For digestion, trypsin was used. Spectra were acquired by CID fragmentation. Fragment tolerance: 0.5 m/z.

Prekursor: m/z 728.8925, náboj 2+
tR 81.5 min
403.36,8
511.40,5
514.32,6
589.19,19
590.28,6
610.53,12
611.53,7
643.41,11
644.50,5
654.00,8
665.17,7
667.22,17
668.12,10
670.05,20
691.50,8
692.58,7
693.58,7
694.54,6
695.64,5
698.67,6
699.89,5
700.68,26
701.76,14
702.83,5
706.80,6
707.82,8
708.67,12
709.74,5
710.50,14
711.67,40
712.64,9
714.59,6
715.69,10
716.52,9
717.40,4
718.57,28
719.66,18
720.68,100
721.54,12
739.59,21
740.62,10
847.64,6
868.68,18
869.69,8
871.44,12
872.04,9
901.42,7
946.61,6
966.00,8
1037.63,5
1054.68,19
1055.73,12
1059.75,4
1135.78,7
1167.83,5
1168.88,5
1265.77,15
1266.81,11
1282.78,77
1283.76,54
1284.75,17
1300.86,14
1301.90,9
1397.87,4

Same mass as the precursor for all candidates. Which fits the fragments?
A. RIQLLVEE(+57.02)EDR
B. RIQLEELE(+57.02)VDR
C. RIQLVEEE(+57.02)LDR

C.

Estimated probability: 85%
Peak annotations:
403.36 y3
511.40 b4
610.53 b5
718.57 y5
739.59 b6
740.62 b6+i
847.64 y6
868.68 b7
869.69 b7+i
946.61 y7
1037.63 b8-17
1054.68 b8
1055.73 b8+i
1059.75 y8
1167.83 b9
1168.88 b9+i
1265.77 b10-17
1266.81 b10-17+i
1282.78 b10
1283.76 b10+i
1300.86 y10
1301.90 y10+i